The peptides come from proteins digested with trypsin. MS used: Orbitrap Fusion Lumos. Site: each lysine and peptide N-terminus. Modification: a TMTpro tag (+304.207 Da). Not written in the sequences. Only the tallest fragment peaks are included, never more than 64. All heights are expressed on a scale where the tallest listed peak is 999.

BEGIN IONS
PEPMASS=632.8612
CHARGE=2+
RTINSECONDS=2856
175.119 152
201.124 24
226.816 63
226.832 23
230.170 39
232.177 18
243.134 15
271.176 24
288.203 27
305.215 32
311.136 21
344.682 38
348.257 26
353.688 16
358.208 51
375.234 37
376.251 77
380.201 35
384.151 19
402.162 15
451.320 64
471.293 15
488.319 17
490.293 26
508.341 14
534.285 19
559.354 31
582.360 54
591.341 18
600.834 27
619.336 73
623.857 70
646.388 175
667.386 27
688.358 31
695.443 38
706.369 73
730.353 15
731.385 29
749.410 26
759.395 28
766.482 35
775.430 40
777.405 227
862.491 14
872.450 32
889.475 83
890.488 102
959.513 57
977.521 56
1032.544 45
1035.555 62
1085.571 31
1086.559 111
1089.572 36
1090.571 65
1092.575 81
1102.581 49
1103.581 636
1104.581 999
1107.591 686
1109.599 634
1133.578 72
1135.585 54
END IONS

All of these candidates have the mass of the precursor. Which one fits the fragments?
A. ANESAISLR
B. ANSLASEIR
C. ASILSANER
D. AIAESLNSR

A, sequence ANESAISLR. Matched b and y ions: 15 for A, 7 for B, 3 for C and 3 for D.

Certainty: 99%
Labelled peaks: 175.119 = y1 | 271.176 = y2-NH3 | 288.203 = y2 | 305.215 = whole tag | 348.257 = a1 | 358.208 = y3-NH3 | 375.234 = y3 | 376.251 = b1 | 402.162 = NESA internal | 471.293 = y4-NH3 | 488.319 = y4 | 490.293 = b2 | 559.354 = y5 | 591.341 = a3 | 619.336 = b3 | 623.857 = precursor-H2O 2+ | 646.388 = y6 | 688.358 = b4-H2O | 706.369 = b4 | 749.410 = a5 | 759.395 = b5-H2O | 775.430 = y7 | 777.405 = b5 | 862.491 = a6 | 872.450 = y8-NH3 | 889.475 = y8 | 890.488 = b6 | 959.513 = b7-H2O | 977.521 = b7